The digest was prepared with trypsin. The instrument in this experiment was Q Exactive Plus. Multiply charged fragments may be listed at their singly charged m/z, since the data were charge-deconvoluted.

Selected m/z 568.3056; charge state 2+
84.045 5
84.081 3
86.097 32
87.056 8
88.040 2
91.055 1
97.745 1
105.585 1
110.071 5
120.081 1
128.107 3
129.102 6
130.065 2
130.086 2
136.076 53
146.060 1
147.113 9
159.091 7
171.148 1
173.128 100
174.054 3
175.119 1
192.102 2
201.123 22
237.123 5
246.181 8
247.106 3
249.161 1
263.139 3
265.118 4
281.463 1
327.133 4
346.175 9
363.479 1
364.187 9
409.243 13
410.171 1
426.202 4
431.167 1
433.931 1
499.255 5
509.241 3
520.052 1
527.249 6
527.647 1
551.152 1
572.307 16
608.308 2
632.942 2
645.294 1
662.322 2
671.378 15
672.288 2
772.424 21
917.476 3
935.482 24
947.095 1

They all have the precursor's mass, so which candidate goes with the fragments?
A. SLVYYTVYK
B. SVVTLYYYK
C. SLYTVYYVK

C, SLYTVYYVK. Count the b and y ions that match: 4 for A, 1 for B and 9 for C.

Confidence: 0.99
What each peak is: 84.081: imm(K-17), 86.097: imm(L/I), 129.102: y1-18, 130.086: y1-17, 136.076: imm(Y), 147.113: y1, 173.128: a2, 201.123: b2, 237.123: int YT-28, 246.181: y2, 247.106: int YT-18, 263.139: int VY, 265.118: int YT, 327.133: int YY, 346.175: b3-18, 364.187: b3, 409.243: y3, 426.202: int VYY, 527.249: int YTVY, 572.307: y4, 671.378: y5, 772.424: y6, 917.476: y7-18, 935.482: y7